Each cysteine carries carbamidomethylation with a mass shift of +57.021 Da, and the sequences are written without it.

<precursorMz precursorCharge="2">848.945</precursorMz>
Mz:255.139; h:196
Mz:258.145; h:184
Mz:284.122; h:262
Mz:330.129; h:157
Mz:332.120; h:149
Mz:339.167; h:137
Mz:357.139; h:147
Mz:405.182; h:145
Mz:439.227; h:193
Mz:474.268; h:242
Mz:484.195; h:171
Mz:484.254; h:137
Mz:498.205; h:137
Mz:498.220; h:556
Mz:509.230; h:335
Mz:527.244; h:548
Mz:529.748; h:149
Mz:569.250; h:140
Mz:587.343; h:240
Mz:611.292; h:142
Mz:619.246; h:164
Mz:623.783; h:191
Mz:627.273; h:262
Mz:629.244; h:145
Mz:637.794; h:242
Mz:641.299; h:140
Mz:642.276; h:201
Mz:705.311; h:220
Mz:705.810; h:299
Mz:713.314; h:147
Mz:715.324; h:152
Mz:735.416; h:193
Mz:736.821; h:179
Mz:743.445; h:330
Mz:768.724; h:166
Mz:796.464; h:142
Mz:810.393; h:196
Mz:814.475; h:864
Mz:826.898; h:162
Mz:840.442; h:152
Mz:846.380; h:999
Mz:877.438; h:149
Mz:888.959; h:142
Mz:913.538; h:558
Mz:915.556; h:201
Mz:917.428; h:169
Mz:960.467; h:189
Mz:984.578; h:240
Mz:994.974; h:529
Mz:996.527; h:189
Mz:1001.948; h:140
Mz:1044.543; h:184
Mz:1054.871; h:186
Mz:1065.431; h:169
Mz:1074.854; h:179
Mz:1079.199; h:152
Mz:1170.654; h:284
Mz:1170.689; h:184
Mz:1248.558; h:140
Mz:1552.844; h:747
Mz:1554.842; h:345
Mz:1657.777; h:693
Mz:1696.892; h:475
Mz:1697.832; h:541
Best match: GSPADVDAAVAGVLEAVR 0.99
Mods: none | Formula: C72H121N21O26 | Protein match: Histidinol dehydrogenase (hisD, Q9A5V1) | Location: 24-41 | Organism: Caulobacter vibrioides | Measured neutral mass: 1695.875 Da | Order not shown by the fragments: G1-S2, P3-V6, G12-V13, E15-R18
Peak labels: 474.268 -> y4 | 587.343 -> y5 | 743.445 -> y7 | 814.475 -> y8 | 913.538 -> y9 | 984.578 -> y10 | 1170.654 -> y12 | 1552.844 -> y16 | 527.244 -> b6 | 642.276 -> b7 | 713.314 -> b8 | 796.464 -> y8-H2O | 509.230 -> b6-H2O | 840.442 -> prec-NH3^2 | 1696.892 -> prec | 284.122 -> internal PAD | 330.129 -> internal DVD | 498.220 -> internal PADVD

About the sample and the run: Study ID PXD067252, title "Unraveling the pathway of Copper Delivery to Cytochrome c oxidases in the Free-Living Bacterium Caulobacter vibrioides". The specimen is from Caulobacter vibrioides NA1000. Sample conditions: strain: NA1000; material: whole cells. Digestion protease: trypsin. Tandem mass spectra were obtained on timsTOF Pro.